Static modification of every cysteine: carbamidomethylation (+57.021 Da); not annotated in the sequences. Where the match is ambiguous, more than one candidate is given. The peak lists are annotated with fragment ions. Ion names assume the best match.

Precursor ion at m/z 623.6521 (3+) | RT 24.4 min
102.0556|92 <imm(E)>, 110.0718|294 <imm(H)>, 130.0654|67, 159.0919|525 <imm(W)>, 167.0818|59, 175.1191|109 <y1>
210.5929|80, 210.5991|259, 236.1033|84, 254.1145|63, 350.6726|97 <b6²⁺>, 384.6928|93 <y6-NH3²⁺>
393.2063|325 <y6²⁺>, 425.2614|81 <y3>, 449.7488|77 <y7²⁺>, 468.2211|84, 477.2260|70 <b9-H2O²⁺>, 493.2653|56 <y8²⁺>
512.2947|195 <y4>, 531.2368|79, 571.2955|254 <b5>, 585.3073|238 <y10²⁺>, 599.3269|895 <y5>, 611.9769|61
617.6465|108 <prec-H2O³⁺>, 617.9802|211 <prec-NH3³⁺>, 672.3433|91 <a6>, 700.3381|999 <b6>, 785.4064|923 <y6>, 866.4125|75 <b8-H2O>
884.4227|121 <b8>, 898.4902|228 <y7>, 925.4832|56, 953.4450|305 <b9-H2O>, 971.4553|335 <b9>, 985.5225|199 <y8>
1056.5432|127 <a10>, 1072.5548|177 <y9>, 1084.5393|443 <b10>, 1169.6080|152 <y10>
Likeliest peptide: RVNSNEPSSLWSSHLR
Estimated confidence: 0.99
Close rivals: none found
Precursor error: +3.0 ppm | Share of listed intensity explained: 90% | Cleavages seen: 10 of 15 | Species: Homo sapiens

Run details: Sample source (organism): Homo sapiens. Conditions of this sample: strain: U2OS; material: cells; method: Q Exactive HF; fraction: F6. Digestion of the proteins employed trypsin. The fragments were produced by HCD.